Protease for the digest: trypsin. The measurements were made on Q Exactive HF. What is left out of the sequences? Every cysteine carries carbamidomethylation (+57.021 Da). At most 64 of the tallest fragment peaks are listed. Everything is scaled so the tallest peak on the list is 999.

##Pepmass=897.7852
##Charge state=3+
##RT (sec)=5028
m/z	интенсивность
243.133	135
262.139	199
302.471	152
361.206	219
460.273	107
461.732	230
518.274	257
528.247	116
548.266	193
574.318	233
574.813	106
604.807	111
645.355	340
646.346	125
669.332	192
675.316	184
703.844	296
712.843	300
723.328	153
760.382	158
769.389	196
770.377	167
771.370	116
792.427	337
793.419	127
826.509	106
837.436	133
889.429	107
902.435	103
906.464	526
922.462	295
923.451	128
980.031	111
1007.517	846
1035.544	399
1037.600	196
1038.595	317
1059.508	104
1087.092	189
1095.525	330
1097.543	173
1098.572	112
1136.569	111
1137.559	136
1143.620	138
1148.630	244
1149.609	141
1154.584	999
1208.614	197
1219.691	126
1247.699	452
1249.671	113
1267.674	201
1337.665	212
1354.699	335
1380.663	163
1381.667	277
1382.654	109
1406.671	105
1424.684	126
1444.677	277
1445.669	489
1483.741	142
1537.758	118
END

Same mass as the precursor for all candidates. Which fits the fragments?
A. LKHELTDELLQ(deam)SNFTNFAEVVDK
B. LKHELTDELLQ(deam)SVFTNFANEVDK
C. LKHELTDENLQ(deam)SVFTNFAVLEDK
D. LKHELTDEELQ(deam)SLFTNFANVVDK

The peptide is LKHELTDEELQ(deam)SLFTNFANVVDK (D).

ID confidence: secure
Peak labels:
243.133,int. EL
262.139,y2
361.206,y3
460.273,y4
548.266,b9++
574.318,y5
604.807,b10++
645.355,y6
669.332,b11++
703.844,b12-H2O++
712.843,b12++
760.382,b13-H2O++
769.389,b13++
792.427,y7
837.436,b7
889.429,y8-NH3
906.464,y8
1007.517,y9
1059.508,b18++
1095.525,b9
1136.569,y10-H2O
1137.559,y10-NH3
1154.584,y10
1208.614,b10
1249.671,y11-H2O
1267.674,y11
1337.665,b11
1354.699,y12
1406.671,b12-H2O
1424.684,b12
1483.741,y13
1537.758,b13